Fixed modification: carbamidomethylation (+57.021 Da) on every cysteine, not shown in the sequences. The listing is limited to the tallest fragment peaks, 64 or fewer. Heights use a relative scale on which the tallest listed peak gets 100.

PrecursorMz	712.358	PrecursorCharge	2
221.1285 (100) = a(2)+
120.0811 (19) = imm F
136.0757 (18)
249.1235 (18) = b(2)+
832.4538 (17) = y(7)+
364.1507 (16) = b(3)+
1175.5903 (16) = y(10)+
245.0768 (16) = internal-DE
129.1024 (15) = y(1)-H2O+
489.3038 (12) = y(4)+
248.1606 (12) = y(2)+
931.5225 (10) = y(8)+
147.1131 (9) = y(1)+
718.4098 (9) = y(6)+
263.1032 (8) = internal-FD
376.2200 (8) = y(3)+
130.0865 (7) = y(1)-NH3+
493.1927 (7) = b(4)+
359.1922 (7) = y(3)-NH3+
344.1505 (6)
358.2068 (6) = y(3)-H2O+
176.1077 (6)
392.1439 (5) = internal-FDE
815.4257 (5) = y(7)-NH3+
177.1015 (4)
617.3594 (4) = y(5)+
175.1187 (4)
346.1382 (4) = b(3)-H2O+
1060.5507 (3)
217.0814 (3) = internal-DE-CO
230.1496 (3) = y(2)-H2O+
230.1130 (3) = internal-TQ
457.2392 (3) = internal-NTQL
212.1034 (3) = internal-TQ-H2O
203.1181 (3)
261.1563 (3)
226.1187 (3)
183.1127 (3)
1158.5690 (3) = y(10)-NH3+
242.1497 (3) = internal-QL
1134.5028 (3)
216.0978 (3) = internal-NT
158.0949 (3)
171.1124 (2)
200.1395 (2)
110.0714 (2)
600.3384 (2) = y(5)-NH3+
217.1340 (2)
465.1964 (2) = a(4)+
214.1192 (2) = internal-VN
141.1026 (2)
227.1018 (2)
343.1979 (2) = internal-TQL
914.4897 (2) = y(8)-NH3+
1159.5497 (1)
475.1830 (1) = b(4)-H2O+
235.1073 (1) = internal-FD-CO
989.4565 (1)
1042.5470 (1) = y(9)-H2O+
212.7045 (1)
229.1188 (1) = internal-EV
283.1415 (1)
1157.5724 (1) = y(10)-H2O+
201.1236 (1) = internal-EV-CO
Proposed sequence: TFDEVNTQLQTK (99%)
Elemental formula: C61H98N16O23
Calculated monoisotopic mass: 1422.6991 Da
Explained intensity: 83%
Bonds covered: 10 of 11
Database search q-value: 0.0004
Neutral mass: 1422.701 Da

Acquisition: Digest: trypsin. Note that the instrument was Q Exactive.